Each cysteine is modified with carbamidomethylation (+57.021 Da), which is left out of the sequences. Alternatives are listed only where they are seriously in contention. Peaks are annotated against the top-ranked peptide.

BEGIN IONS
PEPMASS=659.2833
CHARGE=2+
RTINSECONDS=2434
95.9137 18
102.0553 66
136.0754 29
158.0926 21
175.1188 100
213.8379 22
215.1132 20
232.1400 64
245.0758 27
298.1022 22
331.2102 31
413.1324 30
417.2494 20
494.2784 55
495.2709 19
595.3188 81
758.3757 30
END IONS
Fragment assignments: 175.1188 = y1, 232.1400 = y2, 331.2102 = y3, 494.2784 = y4, 595.3188 = y5, 758.3757 = y6, 158.0926 = y1-NH3, 215.1132 = y2-NH3, 298.1022 = b3-H2O, 413.1324 = b4-H2O, 102.0553 = a1, 245.0758 = ED internal, 136.0754 = imm Y
ID: EGEDEYTYVGR - 99%
Chemical formula: C56H80N14O23
Calculated mass: 1316.5521 Da
Error: -0.0 ppm
Neutral mass: 1316.552 Da

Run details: Organism of origin: Microbacterium sp. LEw-1055. Experimental condition: strain: Viu22. The proteins were cleaved with trypsin. Spectrometer: Q Exactive HF.